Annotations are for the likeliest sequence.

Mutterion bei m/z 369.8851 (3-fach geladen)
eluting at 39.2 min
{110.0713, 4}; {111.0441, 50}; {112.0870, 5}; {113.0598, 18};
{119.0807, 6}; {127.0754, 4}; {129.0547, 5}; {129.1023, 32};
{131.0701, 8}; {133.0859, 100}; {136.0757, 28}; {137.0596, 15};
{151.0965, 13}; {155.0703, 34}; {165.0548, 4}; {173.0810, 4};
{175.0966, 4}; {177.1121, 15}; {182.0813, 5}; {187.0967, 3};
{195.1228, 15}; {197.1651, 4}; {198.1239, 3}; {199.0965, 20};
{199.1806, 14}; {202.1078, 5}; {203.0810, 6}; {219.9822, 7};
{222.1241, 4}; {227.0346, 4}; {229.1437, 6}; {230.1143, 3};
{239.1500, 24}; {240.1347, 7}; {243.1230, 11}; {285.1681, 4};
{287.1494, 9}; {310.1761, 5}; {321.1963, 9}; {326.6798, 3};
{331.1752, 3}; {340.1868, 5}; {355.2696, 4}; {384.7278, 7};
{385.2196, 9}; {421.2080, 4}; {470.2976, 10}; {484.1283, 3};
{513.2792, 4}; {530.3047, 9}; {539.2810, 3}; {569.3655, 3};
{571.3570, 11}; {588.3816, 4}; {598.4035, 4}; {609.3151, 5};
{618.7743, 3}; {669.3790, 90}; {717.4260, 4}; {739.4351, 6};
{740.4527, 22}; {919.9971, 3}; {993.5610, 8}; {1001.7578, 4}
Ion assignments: [(136.0757, "imm(Y)"), (182.0813, "y_1+"), (310.1761, "y_2+"), (355.2696, "b_3+"), (421.2080, "y_3-NH3+"), (470.2976, "b_4+"), (539.2810, "y_4+"), (569.3655, "b_5+")]
Suggested sequence: KLLDVTQKY (confidence 90%)
Theoretical neutral mass: 1106.6336 Da
Precursor mass error: -0.1 ppm
Matched intensity: 8%
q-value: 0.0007
Organism: Homo sapiens
Precursor neutral mass: 1106.633 Da

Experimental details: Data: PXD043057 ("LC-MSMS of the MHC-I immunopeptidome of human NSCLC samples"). Source species: Homo sapiens. Experimental condition: material: lung tumor tissue; clinical group: non-small cell lung carcinoma; extract: MHC class I immunoprecipitation (W6/32), eluted peptides. Prep note: protease digestion skipped. Tandem mass spectra were obtained on orbitrap.